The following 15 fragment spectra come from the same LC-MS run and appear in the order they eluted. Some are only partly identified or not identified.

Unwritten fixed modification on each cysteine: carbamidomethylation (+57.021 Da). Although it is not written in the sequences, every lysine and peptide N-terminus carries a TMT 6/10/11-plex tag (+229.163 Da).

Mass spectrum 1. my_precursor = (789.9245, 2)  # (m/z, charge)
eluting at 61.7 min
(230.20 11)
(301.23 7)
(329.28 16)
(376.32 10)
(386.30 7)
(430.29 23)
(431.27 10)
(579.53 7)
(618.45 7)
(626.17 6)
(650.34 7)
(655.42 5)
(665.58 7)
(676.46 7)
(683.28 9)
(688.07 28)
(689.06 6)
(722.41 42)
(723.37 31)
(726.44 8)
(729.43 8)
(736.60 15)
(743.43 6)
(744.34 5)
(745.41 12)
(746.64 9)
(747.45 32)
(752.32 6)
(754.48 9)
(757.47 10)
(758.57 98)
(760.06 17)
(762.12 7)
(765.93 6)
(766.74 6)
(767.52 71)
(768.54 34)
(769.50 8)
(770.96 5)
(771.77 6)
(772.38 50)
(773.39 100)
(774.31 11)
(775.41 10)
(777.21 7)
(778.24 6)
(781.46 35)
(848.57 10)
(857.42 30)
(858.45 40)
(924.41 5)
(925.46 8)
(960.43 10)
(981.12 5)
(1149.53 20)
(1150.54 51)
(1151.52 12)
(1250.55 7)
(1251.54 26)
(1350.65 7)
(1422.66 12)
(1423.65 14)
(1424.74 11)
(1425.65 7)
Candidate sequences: {"VTPQSDGSS(fo)SK": "very low", "VTPQSDGS(fo)SSK": "very low", "VTPQSDGSSS(fo)K": "very low"}
Too few site-determining ions to place the modification firmly.
Peak annotations, assuming the first: y5 at 722.41; b6 at 857.42; b2 at 430.29; y9 at 1149.53; b1 at 329.28; y1 at 376.32; y10 at 1250.55; a1 at 301.23; b4 at 655.42; y7 at 924.41

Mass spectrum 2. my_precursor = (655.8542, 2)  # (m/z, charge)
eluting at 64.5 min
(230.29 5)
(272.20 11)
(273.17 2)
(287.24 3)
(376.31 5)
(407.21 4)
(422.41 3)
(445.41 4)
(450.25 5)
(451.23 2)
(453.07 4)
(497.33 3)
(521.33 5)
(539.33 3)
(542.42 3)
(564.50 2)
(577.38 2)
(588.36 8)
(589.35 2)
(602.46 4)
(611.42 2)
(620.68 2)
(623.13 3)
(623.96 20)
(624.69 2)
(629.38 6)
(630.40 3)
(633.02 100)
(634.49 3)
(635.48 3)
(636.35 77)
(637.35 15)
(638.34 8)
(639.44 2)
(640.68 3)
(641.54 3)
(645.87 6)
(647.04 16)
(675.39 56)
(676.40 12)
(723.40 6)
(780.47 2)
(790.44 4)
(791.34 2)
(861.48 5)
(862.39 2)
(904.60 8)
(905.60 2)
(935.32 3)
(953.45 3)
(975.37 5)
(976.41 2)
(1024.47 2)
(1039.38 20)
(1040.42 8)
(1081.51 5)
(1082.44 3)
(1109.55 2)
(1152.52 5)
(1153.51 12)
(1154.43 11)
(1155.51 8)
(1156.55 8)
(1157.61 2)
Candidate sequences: {"GYADSPS(fo)K": "fairly high"}
Theoretical neutral mass: 1309.6920 Da
Precursor error: +1.4 ppm
Explained intensity: 42%
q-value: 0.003
Taxon: Homo sapiens
Peak annotations: b4 at 636.35; y4 at 675.39; parent-H2O++ at 647.04; b4 isotope at 637.35; y4 isotope at 676.40; y3 at 588.36; b5 at 723.40; b3 at 521.33; b2 at 450.25; y6 at 861.48; y1 at 376.31; y5 at 790.44; b1 at 287.24; b7 at 935.32; y7 at 1024.47; y3 isotope at 589.35; y6 isotope at 862.39; b2 isotope at 451.23; y5 isotope at 791.34

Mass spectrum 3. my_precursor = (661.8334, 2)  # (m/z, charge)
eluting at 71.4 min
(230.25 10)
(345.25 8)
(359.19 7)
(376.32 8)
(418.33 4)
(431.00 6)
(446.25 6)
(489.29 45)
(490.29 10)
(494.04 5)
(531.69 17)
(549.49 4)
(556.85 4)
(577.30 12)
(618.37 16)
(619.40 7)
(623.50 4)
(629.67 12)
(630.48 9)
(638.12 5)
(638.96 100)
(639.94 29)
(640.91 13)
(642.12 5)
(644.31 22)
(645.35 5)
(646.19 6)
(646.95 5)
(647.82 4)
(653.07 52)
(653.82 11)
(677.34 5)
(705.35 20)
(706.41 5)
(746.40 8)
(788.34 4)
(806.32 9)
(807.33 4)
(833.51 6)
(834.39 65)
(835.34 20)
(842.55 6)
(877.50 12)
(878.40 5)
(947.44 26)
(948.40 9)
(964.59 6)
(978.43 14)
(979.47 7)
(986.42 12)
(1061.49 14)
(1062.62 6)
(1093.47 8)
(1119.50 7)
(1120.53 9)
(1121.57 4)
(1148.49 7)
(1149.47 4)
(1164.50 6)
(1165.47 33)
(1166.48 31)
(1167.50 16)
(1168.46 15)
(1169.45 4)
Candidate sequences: {"S(fo)TMQELNSR": "fairly high"}
Theoretical neutral mass: 1321.6499 Da
Precursor error: +1.8 ppm
Explained intensity: 48%
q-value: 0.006
Taxon: Homo sapiens
Peak annotations: b5 at 834.39; parent-H2O++ at 653.07; y4 at 489.29; b6 at 947.44; b5 isotope at 835.34; b4 at 705.35; y5 at 618.37; y8 at 978.43; b7 at 1061.49; y7 at 877.50; b3 at 577.30; y4 isotope at 490.29; a8 at 1120.53; b6 isotope at 948.40; y6 at 746.40; y3 at 376.32; b1 at 345.25; y3-NH3 at 359.19; b8 at 1148.49; y8 isotope at 979.47; y5 isotope at 619.40; b2 at 446.25; b7 isotope at 1062.62; y7 isotope at 878.40; b4 isotope at 706.41; a4 at 677.34; a2 at 418.33; b8 isotope at 1149.47

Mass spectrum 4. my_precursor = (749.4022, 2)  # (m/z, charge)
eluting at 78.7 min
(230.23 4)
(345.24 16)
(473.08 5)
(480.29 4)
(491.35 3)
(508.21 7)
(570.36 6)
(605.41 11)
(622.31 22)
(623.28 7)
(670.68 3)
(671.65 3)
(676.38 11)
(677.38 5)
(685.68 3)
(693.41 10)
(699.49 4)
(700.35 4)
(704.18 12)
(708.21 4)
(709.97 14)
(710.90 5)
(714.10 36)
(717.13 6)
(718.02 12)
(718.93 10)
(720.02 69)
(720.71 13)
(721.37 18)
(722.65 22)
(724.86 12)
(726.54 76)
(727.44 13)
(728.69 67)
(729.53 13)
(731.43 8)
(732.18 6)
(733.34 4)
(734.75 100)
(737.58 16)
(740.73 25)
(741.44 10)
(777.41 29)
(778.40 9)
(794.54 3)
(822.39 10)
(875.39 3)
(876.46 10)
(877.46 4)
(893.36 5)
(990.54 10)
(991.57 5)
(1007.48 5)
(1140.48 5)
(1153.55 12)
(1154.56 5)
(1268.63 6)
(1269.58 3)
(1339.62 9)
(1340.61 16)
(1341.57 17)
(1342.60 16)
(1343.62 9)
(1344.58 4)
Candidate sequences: {"DYNVTANS(fo)K": "fairly high"}
Theoretical neutral mass: 1496.7877 Da
Precursor error: +1.5 ppm
Explained intensity: 27%
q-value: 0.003
Taxon: Homo sapiens
Peak annotations: y5 at 777.41; parent-H2O++ at 740.73; b3 at 622.31; b4 at 721.37; b1 at 345.24; y8 at 1153.55; y3 at 605.41; y4 at 676.38; b5 at 822.39; a4 at 693.41; y6 at 876.46; y7 at 990.54; y5 isotope at 778.40; b2 at 508.21; b3 isotope at 623.28; b6 at 893.36; y7 isotope at 991.57; b7 at 1007.48; y8 isotope at 1154.56; y4 isotope at 677.38; a2 at 480.29; y6 isotope at 877.46; y2 at 491.35; b6-H2O at 875.39

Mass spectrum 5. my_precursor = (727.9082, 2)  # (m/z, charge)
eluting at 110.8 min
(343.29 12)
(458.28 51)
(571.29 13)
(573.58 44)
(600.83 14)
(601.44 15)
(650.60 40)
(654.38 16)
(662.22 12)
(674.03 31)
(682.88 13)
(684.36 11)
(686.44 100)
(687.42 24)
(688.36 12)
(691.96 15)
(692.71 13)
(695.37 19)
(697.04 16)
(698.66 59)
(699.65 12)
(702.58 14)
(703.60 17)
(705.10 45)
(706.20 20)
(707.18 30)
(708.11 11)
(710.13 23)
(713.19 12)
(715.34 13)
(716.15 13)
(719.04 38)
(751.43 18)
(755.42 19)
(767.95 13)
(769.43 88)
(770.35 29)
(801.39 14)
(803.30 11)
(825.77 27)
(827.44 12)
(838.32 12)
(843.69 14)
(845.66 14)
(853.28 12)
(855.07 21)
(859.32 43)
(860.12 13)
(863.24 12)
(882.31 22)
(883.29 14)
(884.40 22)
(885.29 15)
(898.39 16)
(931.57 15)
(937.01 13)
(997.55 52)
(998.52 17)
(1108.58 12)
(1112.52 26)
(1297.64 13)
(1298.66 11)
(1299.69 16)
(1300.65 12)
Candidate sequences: {"LDIDS(fo)PPITAR": "fairly high"}
Theoretical neutral mass: 1453.7979 Da
Precursor error: +2.7 ppm
Explained intensity: 40%
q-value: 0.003
Taxon: Homo sapiens
Peak annotations: b4 at 686.44; y7 at 769.43; y9 at 997.55; b2 at 458.28; parent-H2O++ at 719.04; y7 isotope at 770.35; y10 at 1112.52; b4 isotope at 687.42; y8 at 884.40; y7-H2O at 751.43; y9 isotope at 998.52; b6 at 898.39; y6 at 654.38; y8 isotope at 885.29; b5 at 801.39; b3 at 571.29; b1 at 343.29; b8 at 1108.58

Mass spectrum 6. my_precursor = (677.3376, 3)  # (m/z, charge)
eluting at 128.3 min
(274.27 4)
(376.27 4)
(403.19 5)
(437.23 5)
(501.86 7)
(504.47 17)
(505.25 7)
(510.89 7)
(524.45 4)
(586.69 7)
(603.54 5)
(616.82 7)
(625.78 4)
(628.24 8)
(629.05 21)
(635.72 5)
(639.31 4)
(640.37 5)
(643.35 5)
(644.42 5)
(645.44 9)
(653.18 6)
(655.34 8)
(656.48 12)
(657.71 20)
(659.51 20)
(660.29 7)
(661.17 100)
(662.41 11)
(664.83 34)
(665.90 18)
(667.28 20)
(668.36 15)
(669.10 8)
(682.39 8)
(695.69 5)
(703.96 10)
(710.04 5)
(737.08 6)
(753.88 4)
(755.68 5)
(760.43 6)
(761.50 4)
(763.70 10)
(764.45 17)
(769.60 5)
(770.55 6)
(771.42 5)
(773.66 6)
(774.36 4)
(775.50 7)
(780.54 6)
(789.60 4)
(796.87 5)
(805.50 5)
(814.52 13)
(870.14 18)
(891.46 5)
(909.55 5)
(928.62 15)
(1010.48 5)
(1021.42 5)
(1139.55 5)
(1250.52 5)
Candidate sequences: {"STLQTMES(fo)DIYTEVR": "low"}
Peak annotations: y5 at 667.28; b4 at 659.51; b13-H2O++ at 870.14; y4 at 504.47; b14++ at 928.62; b12++ at 814.52; b11++ or y6-NH3 at 763.70; b10++ at 682.39; b7++ at 510.89; y6 at 780.54; b5 at 760.43; b9 at 1250.52; y3 at 403.19; y8 at 1010.48; b6 at 891.46; y9 at 1139.55; y2 at 274.27

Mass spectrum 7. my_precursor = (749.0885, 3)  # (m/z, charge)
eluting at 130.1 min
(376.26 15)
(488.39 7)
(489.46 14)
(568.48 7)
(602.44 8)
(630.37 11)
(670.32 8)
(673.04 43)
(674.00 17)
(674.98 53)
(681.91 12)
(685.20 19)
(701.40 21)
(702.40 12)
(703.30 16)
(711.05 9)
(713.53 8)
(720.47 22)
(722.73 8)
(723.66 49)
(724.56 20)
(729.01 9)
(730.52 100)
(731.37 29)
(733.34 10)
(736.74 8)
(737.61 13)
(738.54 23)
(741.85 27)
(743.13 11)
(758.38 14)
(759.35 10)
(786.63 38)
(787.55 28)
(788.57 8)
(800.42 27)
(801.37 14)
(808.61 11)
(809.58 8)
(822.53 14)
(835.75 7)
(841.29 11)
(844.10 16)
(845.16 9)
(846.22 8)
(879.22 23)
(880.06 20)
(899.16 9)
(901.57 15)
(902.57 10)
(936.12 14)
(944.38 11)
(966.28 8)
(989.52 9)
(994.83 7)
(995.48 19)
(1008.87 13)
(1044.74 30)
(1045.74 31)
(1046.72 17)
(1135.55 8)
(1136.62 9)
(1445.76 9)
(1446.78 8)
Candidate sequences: {"EEAAAVPAAAPDDLALLK with a sodium ion in place of a proton (+21.982 Da) (unlocalised)": "fairly high"}
Taxon: Homo sapiens
Peak annotations: b13++ at 730.52; y11++ at 674.98; y12++ at 723.66; b12++ at 673.04; y5 at 786.63; b6 at 800.42; b5 at 701.40; y15++ at 844.10; y1 at 376.26; y6 at 901.57; b15++ at 822.53; b6 isotope at 801.37; y2 at 489.46; b5 isotope at 702.40; parent-H2O+++ at 743.13; b4 or y10-H2O++ at 630.37; y14++ at 808.61; y6 isotope at 902.57; y12 at 1445.76; y8 at 1135.55; y3 at 602.44; y12 isotope at 1446.78; y8++ at 568.48; b2 at 488.39

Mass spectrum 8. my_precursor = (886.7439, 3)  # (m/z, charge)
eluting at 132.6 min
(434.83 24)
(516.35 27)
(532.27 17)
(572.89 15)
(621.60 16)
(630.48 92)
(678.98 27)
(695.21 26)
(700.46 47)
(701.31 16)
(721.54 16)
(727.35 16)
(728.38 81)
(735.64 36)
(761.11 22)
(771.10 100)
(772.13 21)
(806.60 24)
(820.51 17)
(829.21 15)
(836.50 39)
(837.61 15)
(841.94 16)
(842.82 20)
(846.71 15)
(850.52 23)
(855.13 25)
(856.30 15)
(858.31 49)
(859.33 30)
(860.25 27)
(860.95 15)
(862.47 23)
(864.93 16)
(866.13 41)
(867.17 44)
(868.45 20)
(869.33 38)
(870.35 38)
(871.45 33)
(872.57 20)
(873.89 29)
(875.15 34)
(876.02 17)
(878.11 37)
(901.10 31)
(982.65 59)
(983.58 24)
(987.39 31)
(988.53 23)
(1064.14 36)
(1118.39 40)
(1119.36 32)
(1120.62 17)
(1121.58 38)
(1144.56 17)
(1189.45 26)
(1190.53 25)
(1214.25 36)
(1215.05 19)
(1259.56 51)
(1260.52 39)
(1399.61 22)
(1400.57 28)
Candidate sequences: {"HGS(fo)EEAYIDPIAMEYYNWGR": "medium"}
Peak annotations: b12++ at 771.10; b9++ at 630.48; b15++ at 982.65; b9 at 1259.56; y6 at 858.31; y11++ at 700.46; y8 at 1118.39; b13++ at 836.50; b9 isotope at 1260.52; b16++ at 1064.14; b11++ at 735.64; b18++ at 1214.25; y8 isotope at 1119.36; b14++ at 901.10; y7 at 987.39; y6 isotope at 859.33; b10++ at 678.98; b7++ at 516.35; y9 at 1189.45; y5 at 695.21; b6++ at 434.83; y7 isotope at 988.53; y11 at 1399.61; b6 at 868.45; b8 at 1144.56; y4 at 532.27; b8++ at 572.89

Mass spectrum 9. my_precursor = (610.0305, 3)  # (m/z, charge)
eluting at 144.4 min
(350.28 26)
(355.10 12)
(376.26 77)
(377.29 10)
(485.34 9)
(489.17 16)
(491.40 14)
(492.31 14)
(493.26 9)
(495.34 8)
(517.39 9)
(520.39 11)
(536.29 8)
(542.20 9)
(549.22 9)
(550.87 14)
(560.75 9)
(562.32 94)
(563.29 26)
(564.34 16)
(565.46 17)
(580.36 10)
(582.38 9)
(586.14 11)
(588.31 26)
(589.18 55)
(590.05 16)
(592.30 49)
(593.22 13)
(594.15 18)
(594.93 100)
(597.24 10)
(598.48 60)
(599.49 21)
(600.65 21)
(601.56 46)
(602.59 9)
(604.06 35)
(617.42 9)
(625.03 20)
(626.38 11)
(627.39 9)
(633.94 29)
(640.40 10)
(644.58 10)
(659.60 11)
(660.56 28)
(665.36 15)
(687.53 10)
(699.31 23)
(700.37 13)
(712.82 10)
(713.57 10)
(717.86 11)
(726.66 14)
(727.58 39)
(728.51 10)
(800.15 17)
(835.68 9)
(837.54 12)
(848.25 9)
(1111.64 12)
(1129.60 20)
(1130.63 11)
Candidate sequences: {"LAVLSSS(fo)LTHWK": "very low", "LAVLSS(fo)SLTHWK": "very low", "LAVLSSSLT(fo)HWK": "very low", "LAVLS(fo)SSLTHWK": "very low"}
Too few site-determining ions to place the modification firmly.
Taxon: Homo sapiens
Peak annotations, assuming the first: y2 at 562.32; y1 at 376.26; y8++ at 601.56; parent-H2O+++ at 604.06; b10++ at 633.94; y3++ at 350.28; y2 isotope at 563.29; y3 at 699.31; b9 at 1129.60; b9++ at 565.46; y3 isotope at 700.37; b9 isotope at 1130.63; b4 at 626.38; y1 isotope at 377.29; a3 at 485.34

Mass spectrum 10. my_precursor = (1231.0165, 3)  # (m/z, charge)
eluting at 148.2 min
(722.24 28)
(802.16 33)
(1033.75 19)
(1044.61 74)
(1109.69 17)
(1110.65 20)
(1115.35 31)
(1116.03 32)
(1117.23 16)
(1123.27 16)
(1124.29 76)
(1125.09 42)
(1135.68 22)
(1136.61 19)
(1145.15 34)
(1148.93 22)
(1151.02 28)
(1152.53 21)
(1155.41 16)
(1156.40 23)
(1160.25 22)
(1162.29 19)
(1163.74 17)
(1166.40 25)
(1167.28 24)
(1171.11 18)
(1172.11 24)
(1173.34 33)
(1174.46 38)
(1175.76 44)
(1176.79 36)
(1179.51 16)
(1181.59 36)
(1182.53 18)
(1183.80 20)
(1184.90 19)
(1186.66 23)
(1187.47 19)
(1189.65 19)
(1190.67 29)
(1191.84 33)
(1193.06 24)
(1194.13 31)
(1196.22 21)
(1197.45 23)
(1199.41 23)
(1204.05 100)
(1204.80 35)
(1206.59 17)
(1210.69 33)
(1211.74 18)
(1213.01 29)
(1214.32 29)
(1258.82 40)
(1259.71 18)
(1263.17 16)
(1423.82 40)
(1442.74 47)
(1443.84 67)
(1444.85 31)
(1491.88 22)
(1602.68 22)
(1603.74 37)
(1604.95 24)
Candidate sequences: none found

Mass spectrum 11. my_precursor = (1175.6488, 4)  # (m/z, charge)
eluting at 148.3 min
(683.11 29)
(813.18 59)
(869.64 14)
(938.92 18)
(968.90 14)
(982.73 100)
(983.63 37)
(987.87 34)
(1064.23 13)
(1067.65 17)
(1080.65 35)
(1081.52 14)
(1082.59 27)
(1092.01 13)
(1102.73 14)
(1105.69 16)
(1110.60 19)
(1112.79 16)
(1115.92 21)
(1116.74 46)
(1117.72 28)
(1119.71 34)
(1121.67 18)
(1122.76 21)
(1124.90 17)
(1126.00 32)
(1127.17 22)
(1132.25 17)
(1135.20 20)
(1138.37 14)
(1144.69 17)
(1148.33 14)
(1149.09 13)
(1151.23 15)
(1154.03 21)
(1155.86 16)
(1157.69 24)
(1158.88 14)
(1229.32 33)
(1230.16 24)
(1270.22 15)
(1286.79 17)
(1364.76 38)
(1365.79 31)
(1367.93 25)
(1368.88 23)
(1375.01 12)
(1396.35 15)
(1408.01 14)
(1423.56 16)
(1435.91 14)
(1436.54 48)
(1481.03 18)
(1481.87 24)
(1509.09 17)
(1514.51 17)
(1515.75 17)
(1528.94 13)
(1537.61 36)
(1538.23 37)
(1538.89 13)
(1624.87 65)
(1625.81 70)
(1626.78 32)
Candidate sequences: {"YPSYGLNYYQQKPVALINNQFLPYPYYAKPAAVR as its M+2 isotope": "medium", "YPSYGLNYYQQKPVALIN(deam)NQFLPYPYYAKPAAVR as its M+1 isotope": "very low"}
The 1 Da shift has two readings: isotope or deamidation.
Taxon: Bos taurus
Peak annotations, assuming the first: b12++ at 982.73; y12 isotope at 1625.81; y12 at 1624.87; y12++ at 813.18; y10 at 1364.76; b22++ at 1537.61; b14++ at 1080.65; b17++ at 1229.32; y10 isotope at 1365.79; y10++ at 683.11; y22++ at 1367.93; b21++ at 1481.03; y33+++ at 1435.91; y13++ at 869.64; y16++ at 1064.23

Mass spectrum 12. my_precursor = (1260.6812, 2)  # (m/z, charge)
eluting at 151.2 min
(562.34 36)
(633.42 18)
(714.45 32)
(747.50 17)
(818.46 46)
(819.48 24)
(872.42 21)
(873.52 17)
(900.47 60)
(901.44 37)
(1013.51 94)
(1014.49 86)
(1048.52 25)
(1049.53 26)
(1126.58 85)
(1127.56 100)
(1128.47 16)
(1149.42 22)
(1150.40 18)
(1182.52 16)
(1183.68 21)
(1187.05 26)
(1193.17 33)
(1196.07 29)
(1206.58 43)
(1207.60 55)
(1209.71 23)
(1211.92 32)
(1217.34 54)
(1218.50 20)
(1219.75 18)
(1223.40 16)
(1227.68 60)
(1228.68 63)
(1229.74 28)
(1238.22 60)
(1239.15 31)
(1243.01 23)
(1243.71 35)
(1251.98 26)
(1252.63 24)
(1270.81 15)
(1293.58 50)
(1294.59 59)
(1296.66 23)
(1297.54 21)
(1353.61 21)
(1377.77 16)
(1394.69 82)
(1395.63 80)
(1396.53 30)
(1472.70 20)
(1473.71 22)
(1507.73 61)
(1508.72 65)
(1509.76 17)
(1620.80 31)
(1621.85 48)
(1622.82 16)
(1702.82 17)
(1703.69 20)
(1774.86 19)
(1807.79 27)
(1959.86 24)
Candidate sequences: {"INT(fo)QWLLTSGTTEANAWK": "fairly high"}
Theoretical neutral mass: 2519.3426 Da
Precursor error: +2.1 ppm
Explained intensity: 51%
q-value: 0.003
Taxon: Streptomyces avidinii
Peak annotations: b6 at 1013.51; b7 at 1126.58; y11 at 1394.69; y11 isotope at 1395.63; y12 isotope at 1508.72; y12 at 1507.73; b8 at 1227.68; b5 at 900.47; y10 at 1293.58; y5 at 818.46; y9 at 1206.58; b5 isotope at 901.44; y2 at 562.34; b4 at 714.45; y13 at 1620.80; parent-H2O++ at 1251.98; y7 at 1048.52; parent-NH3++ at 1252.63; y5 isotope at 819.48; b9-H2O at 1296.66; b8-H2O at 1209.71; b11 isotope at 1473.71; a5 at 872.42; b9-H2O isotope at 1297.54; b13 isotope at 1703.69; b11 at 1472.70; y3 at 633.42; b13 at 1702.82; y4 at 747.50

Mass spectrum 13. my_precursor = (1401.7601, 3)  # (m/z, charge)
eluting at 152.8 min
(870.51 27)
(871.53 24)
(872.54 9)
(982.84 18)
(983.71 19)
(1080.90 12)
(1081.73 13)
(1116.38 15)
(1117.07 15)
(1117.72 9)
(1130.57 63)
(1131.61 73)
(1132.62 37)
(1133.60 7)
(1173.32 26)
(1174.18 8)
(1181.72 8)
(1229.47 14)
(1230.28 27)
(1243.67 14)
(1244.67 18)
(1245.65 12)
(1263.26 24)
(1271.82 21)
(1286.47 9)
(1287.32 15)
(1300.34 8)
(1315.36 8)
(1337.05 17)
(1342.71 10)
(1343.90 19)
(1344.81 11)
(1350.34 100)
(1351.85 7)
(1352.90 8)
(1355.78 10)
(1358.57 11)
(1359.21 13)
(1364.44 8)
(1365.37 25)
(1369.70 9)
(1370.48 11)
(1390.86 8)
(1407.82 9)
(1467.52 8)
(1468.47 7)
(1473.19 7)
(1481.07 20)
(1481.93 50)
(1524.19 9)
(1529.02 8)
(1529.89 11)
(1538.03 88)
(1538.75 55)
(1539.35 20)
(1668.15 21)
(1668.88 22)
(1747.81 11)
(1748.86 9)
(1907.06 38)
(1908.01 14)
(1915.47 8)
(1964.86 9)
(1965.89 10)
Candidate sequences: {"YPSYGLNYYQQKPVALINNQFLPYPYYAK": "fairly high"}
Theoretical neutral mass: 4202.2490 Da
Precursor error: +2.3 ppm
Explained intensity: 23%
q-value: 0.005
Taxon: Bos taurus
Peak annotations: b9 at 1350.34; y7 at 1130.57; y5 at 870.51; b21++ at 1481.07; b15++ at 1116.38; y8 at 1243.67; b17++ at 1229.47; b14++ at 1080.90; b18++ at 1286.47; y9 at 1390.86

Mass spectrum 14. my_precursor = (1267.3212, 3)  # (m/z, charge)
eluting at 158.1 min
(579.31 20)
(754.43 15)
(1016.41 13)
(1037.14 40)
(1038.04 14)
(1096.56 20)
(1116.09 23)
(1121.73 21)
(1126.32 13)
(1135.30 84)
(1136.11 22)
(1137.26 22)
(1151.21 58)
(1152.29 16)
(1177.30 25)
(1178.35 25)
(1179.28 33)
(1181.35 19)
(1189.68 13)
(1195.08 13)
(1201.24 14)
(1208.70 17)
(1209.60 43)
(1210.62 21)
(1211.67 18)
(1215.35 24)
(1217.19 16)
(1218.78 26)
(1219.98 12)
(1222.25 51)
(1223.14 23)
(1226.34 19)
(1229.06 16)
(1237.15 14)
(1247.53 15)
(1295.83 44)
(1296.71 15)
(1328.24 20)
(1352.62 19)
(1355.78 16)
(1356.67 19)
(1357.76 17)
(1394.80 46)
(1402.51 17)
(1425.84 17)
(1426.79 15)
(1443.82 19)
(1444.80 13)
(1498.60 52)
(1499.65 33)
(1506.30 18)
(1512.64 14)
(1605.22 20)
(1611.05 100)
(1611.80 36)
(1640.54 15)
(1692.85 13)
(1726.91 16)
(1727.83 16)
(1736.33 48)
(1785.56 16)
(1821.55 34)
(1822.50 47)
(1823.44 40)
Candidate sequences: {"VSYPLCFIFSSPVGCKPEQQMMYAGSK as its M+1 isotope": "high"}
Theoretical neutral mass: 3797.9262 Da
Explained intensity: 51%
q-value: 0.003
Peak annotations: y24++ at 1611.05; y16++ at 1135.30; b16++ at 1151.21; y11 at 1498.60; y18++ at 1222.25; y26++ at 1736.33; y19++ at 1295.83; b8 at 1209.60; y14++ at 1037.14; y11 isotope at 1499.65; b8 isotope at 1210.62; b7 at 1096.56; b3 at 579.31; b23++ at 1605.22; b19++ at 1328.24; b10 at 1443.82; y20++ at 1352.62; b9 at 1356.67; b9 isotope at 1357.76; y21++ or b10-H2O at 1425.84; b13 at 1726.91; b13 isotope at 1727.83; b24++ at 1640.54; y5 at 754.43; b10 isotope at 1444.80; y7 at 1016.41

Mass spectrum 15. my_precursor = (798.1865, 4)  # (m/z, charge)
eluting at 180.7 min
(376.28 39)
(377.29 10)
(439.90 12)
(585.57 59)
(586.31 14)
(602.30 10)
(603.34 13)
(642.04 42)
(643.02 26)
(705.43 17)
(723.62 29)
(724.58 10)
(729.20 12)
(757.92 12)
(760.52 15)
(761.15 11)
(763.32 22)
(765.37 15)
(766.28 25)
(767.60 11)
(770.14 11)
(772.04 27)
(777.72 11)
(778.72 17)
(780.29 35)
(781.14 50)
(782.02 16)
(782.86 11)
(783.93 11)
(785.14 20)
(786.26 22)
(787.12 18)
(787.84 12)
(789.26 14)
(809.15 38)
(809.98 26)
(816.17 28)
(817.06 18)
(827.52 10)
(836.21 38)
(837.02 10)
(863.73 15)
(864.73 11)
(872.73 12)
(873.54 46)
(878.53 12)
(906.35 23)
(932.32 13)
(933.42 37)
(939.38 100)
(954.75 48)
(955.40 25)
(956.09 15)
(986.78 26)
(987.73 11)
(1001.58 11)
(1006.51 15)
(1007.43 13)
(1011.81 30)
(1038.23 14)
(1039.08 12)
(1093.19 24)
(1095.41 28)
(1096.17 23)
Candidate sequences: {"FPQYLQYLYQGPIVLNPWDQVK, carrying a sodium ion in place of a proton (+21.982 Da) at an undetermined site": "fairly high"}
Taxon: Bos taurus
Peak annotations: y14++ at 954.75; b8++ at 642.04; y1 at 376.28; y12++ at 809.15; y11++ at 780.29; b11++ at 816.17; b4 at 765.37; b6 at 1006.51; y3 at 603.34; b5 at 878.53; b3 at 602.30

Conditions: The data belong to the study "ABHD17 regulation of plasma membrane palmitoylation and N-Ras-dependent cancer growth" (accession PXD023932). The biological material was derived from Homo sapiens. Sample conditions: strain: OCI-AML3; material: cells. Digestion of the proteins employed trypsin. Fragmentation used: CID. The fragment scans are low resolution (about ±0.5 m/z).